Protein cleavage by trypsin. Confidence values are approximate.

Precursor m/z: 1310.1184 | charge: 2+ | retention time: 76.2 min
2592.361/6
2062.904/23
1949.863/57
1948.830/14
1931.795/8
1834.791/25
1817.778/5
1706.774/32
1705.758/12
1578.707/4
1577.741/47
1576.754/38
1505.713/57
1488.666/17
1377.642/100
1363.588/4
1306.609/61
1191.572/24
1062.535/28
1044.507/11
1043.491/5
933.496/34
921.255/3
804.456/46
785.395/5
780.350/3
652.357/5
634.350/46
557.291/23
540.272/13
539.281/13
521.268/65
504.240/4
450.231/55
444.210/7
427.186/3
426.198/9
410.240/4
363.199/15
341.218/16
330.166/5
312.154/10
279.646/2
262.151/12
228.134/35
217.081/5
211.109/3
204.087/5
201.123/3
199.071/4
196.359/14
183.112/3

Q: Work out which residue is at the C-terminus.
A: R, that is, arginine.

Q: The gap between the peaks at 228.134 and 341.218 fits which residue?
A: They sit 113.084 apart, and that matches leucine or isoleucine (L/I) (residue mass 113.084).

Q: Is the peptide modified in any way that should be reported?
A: No, there is none to report.

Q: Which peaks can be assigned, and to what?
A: 1377.642 (y13), 521.268 (y5), 1306.609 (y12), 1949.863 (y18), 1505.713 (y14), 450.231 (y4), 804.456 (y8), 634.350 (y6), 1576.754 (y15), 228.134 (b2), 933.496 (y9), 1062.535 (y10), 1191.572 (y11), 2062.904 (y19), 557.291 (b5), 1488.666 (y14-NH3), 341.218 (b3), 363.199 (y3), 539.281 (b5-H2O), 540.272 (b5-NH3), 262.151 (y2), 1705.758 (y16), 312.154 (internal LSE-H2O), 444.210 (internal NLSE), 785.395 (b7), 330.166 (internal LSE), 217.081 (internal SE), 1043.491 (b9), 1817.778 (y17-NH3), 652.357 (b6-H2O), 504.240 (y5-NH3), 410.240 (b4-H2O), 199.071 (internal SE-H2O), 183.112 (internal LS-H2O), 211.109 (b2-NH3), 780.350 (y15-NH3 2+), 201.123 (internal LS)

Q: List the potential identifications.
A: LNLSEIDEEAQADEEEGLLASTSR - high